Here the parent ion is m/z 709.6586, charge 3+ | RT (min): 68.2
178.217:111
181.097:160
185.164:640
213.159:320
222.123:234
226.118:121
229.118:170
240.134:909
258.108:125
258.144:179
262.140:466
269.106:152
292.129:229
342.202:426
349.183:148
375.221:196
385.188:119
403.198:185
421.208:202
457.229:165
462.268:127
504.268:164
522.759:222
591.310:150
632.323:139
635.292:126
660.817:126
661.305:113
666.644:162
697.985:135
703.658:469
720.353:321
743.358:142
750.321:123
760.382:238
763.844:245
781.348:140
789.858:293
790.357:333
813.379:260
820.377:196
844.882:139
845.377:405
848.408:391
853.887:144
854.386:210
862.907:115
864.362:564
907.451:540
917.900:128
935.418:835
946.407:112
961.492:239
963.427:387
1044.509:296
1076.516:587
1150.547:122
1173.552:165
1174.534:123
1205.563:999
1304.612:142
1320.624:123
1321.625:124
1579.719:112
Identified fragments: 229.118: int(LD), 240.134: b(2)-18, 258.108: int(QE), 258.144: b(2), 262.140: y(2), 292.129: int(YQ), 375.221: y(3), 403.198: b(3)-18, 421.208: b(3), 504.268: y(4), 522.759: y(8)(2+), 632.323: y(5), 660.817: y(10)(2+), 666.644: y(15)(3+), 703.658: p-18(3+), 743.358: y(6)-17, 760.382: y(6), 781.348: y(12)-17(2+), 789.858: y(12)(2+), 790.357: y(12)(2+) M+1, 844.882: y(13)-18(2+), 845.377: y(13)-17(2+), 853.887: y(13)(2+), 854.386: y(13)(2+) M+1, 907.451: y(7), 935.418: y(14)(2+), 1044.509: y(8), 1173.552: y(9), 1320.624: y(10), 1321.625: y(10) M+1
Candidate: EKYQEEFEHFQQELDK
Posterior probability: 0.99
Modified residues: none; Formula: C95H135N23O33; Calculated monoisotopic mass: 2125.9593 Da; Precursor error: -2.5 ppm; Share of listed intensity explained: 49%; Backbone bonds with an ion: 13 of 15; From protein: Protein ERGIC-53 (LMAN1, P49257); Position in protein: 287-302; Order not shown by the fragments: D15-K16

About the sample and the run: Taxonomy: Homo sapiens. The sample: material: retinal pigment epithelium, organelle-enriched fraction; clinical group: early AMD (Minnesota Grading System stage 2). enzyme=trypsin. Measurements were performed with Orbitrap Fusion Lumos as the instrument.